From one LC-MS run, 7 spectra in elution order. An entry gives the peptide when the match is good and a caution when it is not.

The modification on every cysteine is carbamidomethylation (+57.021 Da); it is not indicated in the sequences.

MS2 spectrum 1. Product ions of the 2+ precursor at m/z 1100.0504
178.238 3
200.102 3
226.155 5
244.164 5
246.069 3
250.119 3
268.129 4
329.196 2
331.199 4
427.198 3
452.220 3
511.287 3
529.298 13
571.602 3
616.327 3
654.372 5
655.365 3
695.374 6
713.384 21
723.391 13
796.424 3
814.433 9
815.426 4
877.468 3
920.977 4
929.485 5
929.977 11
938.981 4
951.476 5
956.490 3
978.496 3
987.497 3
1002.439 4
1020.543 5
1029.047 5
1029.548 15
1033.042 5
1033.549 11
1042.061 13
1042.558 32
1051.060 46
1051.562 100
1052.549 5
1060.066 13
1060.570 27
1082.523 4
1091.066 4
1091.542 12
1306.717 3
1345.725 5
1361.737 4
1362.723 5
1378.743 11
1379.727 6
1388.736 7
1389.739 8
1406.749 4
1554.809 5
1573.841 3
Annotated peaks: 244.164: y2+; 331.199: y3+; 529.298: y5+; 616.327: y6+; 713.384: y7+; 814.433: y8+; 951.476: y9+; 1052.549: y10+; 1378.743: y13+; 200.102: b2+; 654.372: b6+; 226.155: y2-H2O+; 511.287: y5-H2O+; 695.374: y7-H2O+; 796.424: y8-H2O+; 723.391: b7-H3PO4+; 1002.439: b9-NH3+; 1388.736: b13-H3PO4+; 929.485: b18-H3PO4++; 1051.060: parent-H3PO4++; 1091.066: parent-H2O++; 1091.542: parent-NH3++; 1051.562: parent-H3PO4++ 13C; 1389.739: b13-H3PO4+ 13C
Match: AQGQIRS[Phospho]PTKTHTPSPTSPK
Conf.: 98%
Taxon: Mus musculus

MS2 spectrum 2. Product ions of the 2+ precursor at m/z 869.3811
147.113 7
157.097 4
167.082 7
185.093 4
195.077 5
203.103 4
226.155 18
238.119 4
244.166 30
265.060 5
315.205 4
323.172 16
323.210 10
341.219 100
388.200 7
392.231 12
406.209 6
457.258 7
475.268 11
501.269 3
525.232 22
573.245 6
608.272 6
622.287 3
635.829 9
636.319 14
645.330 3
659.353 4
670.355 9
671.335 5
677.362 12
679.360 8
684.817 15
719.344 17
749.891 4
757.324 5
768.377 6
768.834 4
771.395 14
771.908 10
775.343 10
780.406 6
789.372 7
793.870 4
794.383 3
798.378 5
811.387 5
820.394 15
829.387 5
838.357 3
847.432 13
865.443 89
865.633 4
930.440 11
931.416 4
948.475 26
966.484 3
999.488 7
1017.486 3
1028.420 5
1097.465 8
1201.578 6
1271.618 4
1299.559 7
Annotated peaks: 147.113: y1+; 244.166: y2+; 341.219: y3+; 671.335: y7+; 865.443: y9+; 1271.618: y12+; 226.155: y2-H2O+; 323.210: y3-H2O+; 847.432: y9-H2O+; 948.475: y10-H3PO4+; 679.360: y14-H3PO4++; 719.344: y14-H2O++; 185.093: b2-H3PO4+; 265.060: b2-H2O+; 775.343: b7-H3PO4+; 1299.559: b13-H3PO4+; 820.394: parent-H3PO4++; 525.232: int(PPGSGE)
Match: TT[Phospho]PSPKT[Phospho]PPGSGEPPK
Conf.: 55%
Alternative assignments: TTPS[Phospho]PKT[Phospho]PPGSGEPPK (prob. 20%); T[Phospho]TPSPKT[Phospho]PPGSGEPPK (prob. 15%)
Taxon: Mus musculus

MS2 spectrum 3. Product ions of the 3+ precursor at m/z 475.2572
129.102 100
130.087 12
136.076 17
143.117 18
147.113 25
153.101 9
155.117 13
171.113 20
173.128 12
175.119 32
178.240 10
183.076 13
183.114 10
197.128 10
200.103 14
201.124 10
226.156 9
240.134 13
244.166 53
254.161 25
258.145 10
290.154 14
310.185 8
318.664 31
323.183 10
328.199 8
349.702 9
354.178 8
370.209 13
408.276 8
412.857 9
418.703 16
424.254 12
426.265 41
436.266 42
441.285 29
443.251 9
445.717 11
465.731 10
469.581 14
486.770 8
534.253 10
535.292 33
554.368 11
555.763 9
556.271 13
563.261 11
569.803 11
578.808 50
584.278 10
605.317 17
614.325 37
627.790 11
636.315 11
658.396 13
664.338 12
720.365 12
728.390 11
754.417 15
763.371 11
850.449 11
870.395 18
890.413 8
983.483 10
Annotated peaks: 147.113: y1+; 244.166: y2+; 870.395: y7+; 983.483: y8+; 328.199: b3+; 441.285: b4+; 554.368: b5+; 129.102: y1-H2O+; 130.087: y1-NH3+; 226.156: y2-H2O+; 443.251: y8-H3PO4++; 183.114: b2-NH3+; 310.185: b3-H2O+; 424.254: b4-NH3+; 469.581: parent-NH3+++
Match: KAQIITEKTS[Phospho]PK
Conf.: 70%
Alternative assignments: KAQIITEKT[Phospho]SPK (prob. 15%); KAQIIT[Phospho]EKTSPK (prob. 5%)
Taxon: Mus musculus

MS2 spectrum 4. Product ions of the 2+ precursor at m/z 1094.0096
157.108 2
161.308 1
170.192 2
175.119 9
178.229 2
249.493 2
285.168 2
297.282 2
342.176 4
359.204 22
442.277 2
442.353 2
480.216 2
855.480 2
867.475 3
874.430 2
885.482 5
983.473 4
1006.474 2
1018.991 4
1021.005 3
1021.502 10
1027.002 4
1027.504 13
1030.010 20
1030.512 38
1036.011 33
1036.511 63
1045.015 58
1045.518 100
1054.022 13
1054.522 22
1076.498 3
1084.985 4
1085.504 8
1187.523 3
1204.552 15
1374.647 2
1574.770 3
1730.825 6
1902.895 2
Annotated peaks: 175.119: y1+; 359.204: y3+; 983.473: y9+; 285.168: b2+; 874.430: b8+; 1204.552: b11+; 1374.647: b13+; 1574.770: b15+; 157.108: y1-H2O+; 342.176: y3-NH3+; 885.482: y9-H3PO4+; 1187.523: b11-NH3+; 1730.825: b17-H3PO4+; 1045.015: parent-H3PO4++; 1084.985: parent-H2O++; 1085.504: parent-NH3++; 1045.518: parent-H3PO4++ 13C
Match: RQSSVTSQSQDVASLSS[Phospho]PSR
Conf.: 80%
Alternative assignments: RQSSVTSQSQDVASLS[Phospho]SPSR (prob. 5%)
Taxon: Mus musculus

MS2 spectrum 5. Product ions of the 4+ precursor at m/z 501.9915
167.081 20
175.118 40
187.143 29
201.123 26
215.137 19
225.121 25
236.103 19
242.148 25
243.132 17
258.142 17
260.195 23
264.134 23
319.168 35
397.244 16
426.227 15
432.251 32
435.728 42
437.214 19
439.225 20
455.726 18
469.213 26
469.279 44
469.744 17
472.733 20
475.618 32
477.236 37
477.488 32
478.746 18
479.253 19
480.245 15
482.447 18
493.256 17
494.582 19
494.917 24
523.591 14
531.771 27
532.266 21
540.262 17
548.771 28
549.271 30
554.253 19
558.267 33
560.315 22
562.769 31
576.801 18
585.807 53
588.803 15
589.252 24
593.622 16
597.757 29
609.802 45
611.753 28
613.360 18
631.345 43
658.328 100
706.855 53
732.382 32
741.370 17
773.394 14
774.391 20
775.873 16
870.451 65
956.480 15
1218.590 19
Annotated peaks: 175.118: y1+; 773.394: y6+; 870.451: y7+; 435.728: y7++; 1218.590: y10+; 609.802: y10++; 658.328: y11++; 439.225: y11+++; 706.855: y12++; 242.148: b2+; 426.227: b4+; 741.370: y13-H3PO4++; 225.121: b2-NH3+; 477.488: parent-H3PO4++++; 549.271: int(PSNHL)
Match: IQPSS[Phospho]PPPNHPSNHLFR
Conf.: 95%
Taxon: Mus musculus

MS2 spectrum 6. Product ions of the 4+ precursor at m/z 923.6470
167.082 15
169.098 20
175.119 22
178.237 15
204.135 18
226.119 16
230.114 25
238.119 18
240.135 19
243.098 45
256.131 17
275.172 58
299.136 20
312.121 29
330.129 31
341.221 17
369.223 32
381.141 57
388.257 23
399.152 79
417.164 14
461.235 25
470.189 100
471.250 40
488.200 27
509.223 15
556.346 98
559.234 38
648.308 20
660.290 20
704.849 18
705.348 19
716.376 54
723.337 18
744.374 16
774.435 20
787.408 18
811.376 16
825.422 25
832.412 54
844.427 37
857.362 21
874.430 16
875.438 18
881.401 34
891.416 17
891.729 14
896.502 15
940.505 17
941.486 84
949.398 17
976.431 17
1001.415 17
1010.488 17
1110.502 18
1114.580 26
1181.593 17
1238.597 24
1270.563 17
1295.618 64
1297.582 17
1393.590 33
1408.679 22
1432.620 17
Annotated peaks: 275.172: y3+; 388.257: y4+; 556.346: y6+; 716.376: y7+; 787.408: y8+; 844.427: y9+; 941.486: y10+; 471.250: y10++; 1393.590: y16+; 881.401: y20++; 243.098: b2+; 330.129: b3+; 417.164: b4+; 488.200: b5+; 559.234: b6+; 660.290: b7+; 1181.593: y14-H3PO4+; 1238.597: y15-H3PO4+; 1295.618: y16-H3PO4+; 648.308: y16-H3PO4++; 1408.679: y17-H3PO4+; 704.849: y17-H3PO4++; 832.412: y20-H3PO4++; 312.121: b3-H2O+; 399.152: b4-H2O+; 470.189: b5-H2O+; 857.362: b9-H3PO4+; 169.098: int(PA); 226.119: int(PGA); 230.114: int(TQ); 238.119: int(PSA-H2O); 256.131: int(PSA); 705.348: y17-H3PO4++ 13C
Match: [Acetyl]-AESSAATQS[Phospho]PSVSSSSSGAEPSALGGGGGS[Phospho]PGACPALGAK
Conf.: 80%

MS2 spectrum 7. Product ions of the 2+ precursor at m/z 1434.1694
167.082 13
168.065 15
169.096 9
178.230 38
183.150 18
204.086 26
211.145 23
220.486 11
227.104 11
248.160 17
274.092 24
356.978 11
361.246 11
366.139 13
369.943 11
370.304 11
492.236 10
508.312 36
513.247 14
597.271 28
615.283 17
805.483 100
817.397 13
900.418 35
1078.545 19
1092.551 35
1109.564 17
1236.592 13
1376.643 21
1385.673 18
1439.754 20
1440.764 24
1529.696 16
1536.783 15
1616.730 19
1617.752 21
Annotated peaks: 248.160: y2+; 361.246: y3+; 508.312: y4+; 805.483: y7+; 1092.551: y10+; 1439.754: y13+; 1536.783: y14-NH3+; 615.283: b7-H3PO4+; 1440.764: y13+ 13C
Match: GNS[Phospho]GLGFSIAGGTDNPHIGDDPSIFITK
Conf.: 40%
Alternative assignments: GNSGLGFS[Phospho]IAGGTDNPHIGDDPSIFITK (prob. 30%); GNSGLGFSIAGGT[Phospho]DNPHIGDDPSIFITK (prob. 15%)

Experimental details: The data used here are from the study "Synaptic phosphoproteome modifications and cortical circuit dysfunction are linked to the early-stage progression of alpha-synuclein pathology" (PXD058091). Species sampled: Mus musculus. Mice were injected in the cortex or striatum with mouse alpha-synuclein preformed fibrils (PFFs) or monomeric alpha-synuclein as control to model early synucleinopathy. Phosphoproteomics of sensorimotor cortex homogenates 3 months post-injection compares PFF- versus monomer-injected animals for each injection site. Recorded for this sample: strain: C57; material: sensorimotor cortex homogenate; treatment: monomeric alpha-synuclein (control); time: 3 months post-injection; extract: phosphopeptide enrichment (PolyMAC). Digestion enzyme: trypsin. Tandem mass spectra were obtained on Orbitrap Fusion Lumos by means of HCD fragmentation.